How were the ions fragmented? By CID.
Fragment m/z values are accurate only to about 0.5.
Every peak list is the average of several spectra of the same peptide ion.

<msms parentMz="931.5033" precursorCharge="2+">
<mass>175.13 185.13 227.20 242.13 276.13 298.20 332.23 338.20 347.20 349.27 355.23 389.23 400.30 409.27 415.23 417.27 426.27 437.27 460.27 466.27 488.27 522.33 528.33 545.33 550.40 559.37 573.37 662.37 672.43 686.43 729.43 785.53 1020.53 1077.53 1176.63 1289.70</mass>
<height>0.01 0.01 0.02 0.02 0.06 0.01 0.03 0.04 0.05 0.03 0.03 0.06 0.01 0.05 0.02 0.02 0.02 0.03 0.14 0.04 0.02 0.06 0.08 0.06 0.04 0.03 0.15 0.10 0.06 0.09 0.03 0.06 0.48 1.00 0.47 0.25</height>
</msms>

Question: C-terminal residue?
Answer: Arginine (R).

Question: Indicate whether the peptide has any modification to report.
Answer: Yes, this peptide carries carbamidomethylation on C10.

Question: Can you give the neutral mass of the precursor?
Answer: 1860.992 Da = 2 × (m/z − 1.00728).

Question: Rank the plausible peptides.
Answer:
1. LAFQLLVGPC(cam)TPVQYR - 0.99

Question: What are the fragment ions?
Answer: 175.13 [y1], 185.13 [b2], 332.23 [b3], 338.20 [y2], 460.27 [b4], 466.27 [y3], 545.33 [a5], 573.37 [b5], 662.37 [y5], 686.43 [b6], 785.53 [b7], 1020.53 [y8], 1077.53 [y9], 1176.63 [y10], 1289.70 [y11]

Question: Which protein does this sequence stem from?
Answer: Flavin-containing monooxygenase 5 (Fmo5, Q8K4C0), residues 459 to 474.

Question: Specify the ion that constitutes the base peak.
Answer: The ion y9 accounts for m/z 1077.53: the last 9 residues (GPCTPVQYR), charge 1+.